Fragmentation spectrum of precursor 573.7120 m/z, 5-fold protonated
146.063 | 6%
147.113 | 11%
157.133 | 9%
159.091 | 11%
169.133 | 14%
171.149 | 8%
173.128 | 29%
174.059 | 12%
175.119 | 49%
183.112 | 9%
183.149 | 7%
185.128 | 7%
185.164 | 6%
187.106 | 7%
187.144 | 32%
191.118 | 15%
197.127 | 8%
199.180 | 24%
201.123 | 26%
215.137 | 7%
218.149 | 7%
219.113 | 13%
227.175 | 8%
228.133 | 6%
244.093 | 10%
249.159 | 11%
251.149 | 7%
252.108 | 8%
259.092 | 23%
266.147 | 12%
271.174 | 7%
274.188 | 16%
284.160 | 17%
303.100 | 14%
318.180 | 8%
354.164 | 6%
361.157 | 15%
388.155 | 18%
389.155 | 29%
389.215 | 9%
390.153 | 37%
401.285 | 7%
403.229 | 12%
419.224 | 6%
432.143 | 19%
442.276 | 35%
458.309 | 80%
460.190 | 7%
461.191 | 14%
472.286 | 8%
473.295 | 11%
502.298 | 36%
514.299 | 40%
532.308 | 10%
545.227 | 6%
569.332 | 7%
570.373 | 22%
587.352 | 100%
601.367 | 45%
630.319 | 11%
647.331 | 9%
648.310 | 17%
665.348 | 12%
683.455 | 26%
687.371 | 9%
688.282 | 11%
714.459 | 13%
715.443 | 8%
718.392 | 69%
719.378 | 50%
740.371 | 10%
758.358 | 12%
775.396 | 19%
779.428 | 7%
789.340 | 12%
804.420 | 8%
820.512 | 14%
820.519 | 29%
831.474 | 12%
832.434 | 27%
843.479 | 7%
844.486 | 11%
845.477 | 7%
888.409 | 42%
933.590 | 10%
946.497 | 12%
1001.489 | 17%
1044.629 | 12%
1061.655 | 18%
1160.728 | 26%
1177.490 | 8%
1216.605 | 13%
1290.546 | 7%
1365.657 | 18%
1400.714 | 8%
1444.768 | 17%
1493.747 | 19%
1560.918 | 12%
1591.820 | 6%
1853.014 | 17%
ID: VTTLPTDFHYETDALVQLHLKPGIR
Posterior probability: 0.99
PTMs: none | Precursor mass error: +0.1 ppm | Matched intensity: 20% | Backbone bonds with an ion: 12 of 24 | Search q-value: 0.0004 | Protein's organism: Cricetulus griseus | Residues the ladder does not order: V1-T2, T3-H9, T12-L15, P22-I24
Peak annotations:
a2+	173.128
y1+	175.119
b2-H2O+	183.112
b2+	201.123
y2-NH3+	271.174
b3-H2O+	284.160
y4+	442.276
y5+	570.373
y6+	683.455
y7+	820.512
y15++	845.477
y8+	933.590
y9-NH3+	1044.629
y9+	1061.655
y10+	1160.728
y14+	1560.918
y16+	1853.014

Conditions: In terms of species, the sample is from Cricetulus griseus. Membrane fractions solubilised with amphipol A8-35, reduced with DTT, alkylated with iodoacetamide, trypsin digested; label-free nano LC-MS/MS (uPAC column, Ultimate 3000) on a Q Exactive HF, HCD fragmentation, processed with MaxQuant. Conditions of this sample: strain: CHO cells; material: cells; extract: membrane fraction. Proteins were digested with trypsin. The peptides were measured on Q Exactive HF. The peak lists were processed by MaxQuant, which moves fragments of known charge to their 1+ m/z.